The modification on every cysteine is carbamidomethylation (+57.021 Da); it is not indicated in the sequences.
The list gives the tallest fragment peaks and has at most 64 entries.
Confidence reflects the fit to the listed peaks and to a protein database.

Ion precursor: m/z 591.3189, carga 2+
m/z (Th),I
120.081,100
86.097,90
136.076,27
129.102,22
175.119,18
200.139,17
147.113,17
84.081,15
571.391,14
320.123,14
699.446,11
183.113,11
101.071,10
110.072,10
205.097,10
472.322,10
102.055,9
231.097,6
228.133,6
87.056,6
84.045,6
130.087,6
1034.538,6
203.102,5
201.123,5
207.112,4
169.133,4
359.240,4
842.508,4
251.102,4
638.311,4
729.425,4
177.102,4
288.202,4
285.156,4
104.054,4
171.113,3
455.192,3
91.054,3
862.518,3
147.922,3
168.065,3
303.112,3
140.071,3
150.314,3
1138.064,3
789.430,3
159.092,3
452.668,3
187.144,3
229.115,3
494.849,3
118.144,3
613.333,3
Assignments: 84.05 (imm(Q-NH3)), 86.10 (imm(L/I)), 101.07 (imm(Q)), 120.08 (imm(F)), 136.08 (imm(Y)), 175.12 (y1), 177.10 (a2), 200.14 (int. QV-CO), 205.10 (b2), 228.13 (int. QV), 288.20 (y2), 320.12 (b3), 359.24 (y3), 472.32 (y4), 571.39 (y5), 699.45 (y6), 862.52 (y7)
Leading candidate: FGDYQVLAIR (prob. 0.50); else FGDYQVIAIR (prob. 0.50)
The I/L forms fit the peaks equally well.

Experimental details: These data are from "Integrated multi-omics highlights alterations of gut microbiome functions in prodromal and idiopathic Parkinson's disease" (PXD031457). Sample conditions: organism: human gut metagenome; material: feces. The digestion used trypsin. The measurements were made on Q Exactive HF.